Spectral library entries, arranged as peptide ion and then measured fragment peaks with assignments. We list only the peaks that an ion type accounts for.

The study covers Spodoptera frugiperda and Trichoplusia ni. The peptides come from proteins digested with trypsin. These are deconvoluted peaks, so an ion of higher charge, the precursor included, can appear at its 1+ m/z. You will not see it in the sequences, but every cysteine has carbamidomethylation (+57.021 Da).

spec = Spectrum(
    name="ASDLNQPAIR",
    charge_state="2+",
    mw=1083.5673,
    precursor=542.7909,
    peak_list={
    131.082: (18, "a2+"),
    141.066: (18, "b2-H2O+"),
    141.102: (7, "int PA-CO"),
    158.093: (7, "y1-NH3+"),
    159.076: (17, "b2+"),
    169.097: (11, "int PA"),
    175.119: (59, "y1+"),
    201.123: (27, "int DL-CO"),
    229.117: (7, "int DL"),
    243.110: (9, "int NQ"),
    256.093: (47, "b3-H2O+"),
    274.103: (41, "b3+"),
    288.203: (8, "y2+"),
    439.267: (18, "y4-NH3+"),
    456.293: (100, "y4+"),
    567.327: (14, "y5-NH3+"),
    584.352: (27, "y5+"),
    681.369: (15, "y6-NH3+"),
    698.394: (77, "y6+"),
    811.479: (24, "y7+"),
    926.506: (25, "y8+")
}
)
Chance of being right: 0.99

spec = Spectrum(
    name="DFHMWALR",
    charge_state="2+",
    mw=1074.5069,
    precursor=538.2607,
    peak_list={
    110.071: (100, "imm(H)"),
    120.081: (28, "imm(F)"),
    158.092: (8, "y1-NH3+"),
    175.119: (39, "y1+"),
    235.107: (19, "a2+"),
    269.106: (13, "int HM"),
    271.173: (9, "y2-NH3+"),
    285.135: (9, "int FH"),
    382.150: (13, "b3-H2O+"),
    389.163: (7, "int MWA"),
    400.160: (22, "b3+"),
    545.319: (44, "y4+"),
    676.358: (65, "y5+"),
    813.417: (38, "y6+")
}
)
Chance of being right: 0.99